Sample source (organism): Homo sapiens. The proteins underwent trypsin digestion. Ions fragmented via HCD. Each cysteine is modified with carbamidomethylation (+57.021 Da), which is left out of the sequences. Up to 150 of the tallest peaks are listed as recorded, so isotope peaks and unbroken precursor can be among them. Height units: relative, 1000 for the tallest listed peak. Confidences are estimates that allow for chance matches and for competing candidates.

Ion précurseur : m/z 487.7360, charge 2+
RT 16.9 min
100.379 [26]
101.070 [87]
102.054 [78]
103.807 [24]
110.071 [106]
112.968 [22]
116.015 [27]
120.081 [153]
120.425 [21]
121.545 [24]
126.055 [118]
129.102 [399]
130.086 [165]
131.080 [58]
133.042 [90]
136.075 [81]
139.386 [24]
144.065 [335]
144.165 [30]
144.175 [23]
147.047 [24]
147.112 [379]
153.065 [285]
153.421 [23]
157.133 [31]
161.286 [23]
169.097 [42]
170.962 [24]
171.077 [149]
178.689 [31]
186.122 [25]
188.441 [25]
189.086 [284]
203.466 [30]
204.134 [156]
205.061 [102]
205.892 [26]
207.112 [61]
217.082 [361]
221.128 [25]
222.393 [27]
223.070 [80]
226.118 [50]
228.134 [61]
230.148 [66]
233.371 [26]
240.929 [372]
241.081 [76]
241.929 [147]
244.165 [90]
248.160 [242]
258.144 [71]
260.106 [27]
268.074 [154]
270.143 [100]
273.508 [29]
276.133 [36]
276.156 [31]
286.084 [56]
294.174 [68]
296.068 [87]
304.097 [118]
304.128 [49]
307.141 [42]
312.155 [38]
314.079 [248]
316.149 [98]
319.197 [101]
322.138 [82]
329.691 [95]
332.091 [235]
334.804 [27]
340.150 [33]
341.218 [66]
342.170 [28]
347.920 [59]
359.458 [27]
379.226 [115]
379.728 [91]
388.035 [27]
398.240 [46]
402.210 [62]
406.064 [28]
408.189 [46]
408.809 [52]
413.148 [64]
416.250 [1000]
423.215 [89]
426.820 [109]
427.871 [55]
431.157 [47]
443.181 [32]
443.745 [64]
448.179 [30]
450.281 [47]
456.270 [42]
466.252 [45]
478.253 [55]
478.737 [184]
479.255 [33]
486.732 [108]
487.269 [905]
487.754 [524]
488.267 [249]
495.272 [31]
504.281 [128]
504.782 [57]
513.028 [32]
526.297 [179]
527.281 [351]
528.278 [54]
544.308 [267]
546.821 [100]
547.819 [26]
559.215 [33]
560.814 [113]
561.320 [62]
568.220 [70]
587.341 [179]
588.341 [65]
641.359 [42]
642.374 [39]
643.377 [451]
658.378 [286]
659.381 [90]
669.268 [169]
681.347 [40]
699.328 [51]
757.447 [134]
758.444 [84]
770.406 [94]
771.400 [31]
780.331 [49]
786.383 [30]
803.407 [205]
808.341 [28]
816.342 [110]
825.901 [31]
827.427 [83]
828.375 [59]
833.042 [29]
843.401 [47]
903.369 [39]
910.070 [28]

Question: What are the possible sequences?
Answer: [Acetyl]-ECVQPATK [0.99]

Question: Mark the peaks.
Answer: 101.070 Imm-Q, 102.054 Imm-E, 129.102 y1-H2O, 130.086 y1-NH3, 133.042 Imm-C(cam), 144.065 a1, 147.112 y1, 230.148 y2-H2O, 248.160 y2, 270.143 int. PAT, 304.097 a2, 314.079 b2-H2O, 319.197 y3, 332.091 b2, 398.240 y4-H2O, 402.210 y7 2+, 413.148 b3-H2O, 416.250 y4, 431.157 b3, 526.297 y5-H2O, 527.281 y5-NH3, 544.308 y5, 559.215 b4, 643.377 y6, 786.383 y7-NH3, 803.407 y7

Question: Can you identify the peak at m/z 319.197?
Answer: The ion observed at m/z 319.197 is y3. It represents the last 3 residues (ATK), charge 1+.

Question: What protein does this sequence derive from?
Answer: Sarcoplasmic/endoplasmic reticulum calcium ATPase 2 (ATP2A2, P16615), residues 996 to 1003.

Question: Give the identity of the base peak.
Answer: mz=416.250; ion=y4; description=the last 4 residues (PATK), charge 1+

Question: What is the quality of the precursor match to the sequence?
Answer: Error +3.7 ppm vs. calculated m/z 487.7342.